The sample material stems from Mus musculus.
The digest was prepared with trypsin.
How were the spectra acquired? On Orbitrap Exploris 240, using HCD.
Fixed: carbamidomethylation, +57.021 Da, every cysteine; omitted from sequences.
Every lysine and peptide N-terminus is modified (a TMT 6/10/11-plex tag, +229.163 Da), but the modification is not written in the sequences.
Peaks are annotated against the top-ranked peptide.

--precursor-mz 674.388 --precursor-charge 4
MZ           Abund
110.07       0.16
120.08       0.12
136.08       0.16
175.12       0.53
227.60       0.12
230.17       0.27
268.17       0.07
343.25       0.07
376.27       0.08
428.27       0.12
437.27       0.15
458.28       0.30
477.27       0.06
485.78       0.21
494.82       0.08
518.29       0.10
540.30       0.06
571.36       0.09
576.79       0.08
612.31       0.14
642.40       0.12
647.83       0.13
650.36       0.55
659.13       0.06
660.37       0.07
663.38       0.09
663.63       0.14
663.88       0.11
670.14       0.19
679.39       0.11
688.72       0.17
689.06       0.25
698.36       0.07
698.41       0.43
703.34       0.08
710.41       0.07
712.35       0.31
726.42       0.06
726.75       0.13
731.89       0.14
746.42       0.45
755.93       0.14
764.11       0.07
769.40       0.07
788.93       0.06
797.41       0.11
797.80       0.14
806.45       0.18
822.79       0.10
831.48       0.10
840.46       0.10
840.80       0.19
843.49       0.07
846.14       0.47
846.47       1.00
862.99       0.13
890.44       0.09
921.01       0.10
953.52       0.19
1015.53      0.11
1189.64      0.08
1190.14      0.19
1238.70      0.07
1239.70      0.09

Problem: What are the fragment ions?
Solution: {"Y immonium": 136.08, "y1+": 175.12, "tag ion": 230.17, "b1+": 343.25, "b6++": 428.27, "b2+": 458.28, "b7-NH3++": 477.27, "b7++": 485.78, "y6++": 494.82, "y4+": 518.29, "b3+": 571.36, "b4+": 642.40, "b10++": 650.36, "b14+++": 688.72, "b14+++ iso1": 689.06, "y9++": 698.41, "b15+++": 726.42, "b15+++ iso1": 726.75, "b11++": 731.89, "y17+++": 746.42, "y10++": 755.93, "b16+++": 764.11, "b17+++": 797.80, "y11++": 806.45, "b18+++": 840.80, "y12++": 862.99, "b7-NH3+": 953.52}

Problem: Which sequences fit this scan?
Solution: LDLAGRDLTDYLMKILTER
Estimated probability: 99%
Also possible: none

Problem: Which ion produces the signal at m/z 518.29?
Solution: The peak at m/z 518.29 is y4+: the last 4 residues (LTER), charge 1+.

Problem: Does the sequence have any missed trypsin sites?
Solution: Missed sites: 2, after R6 and K14.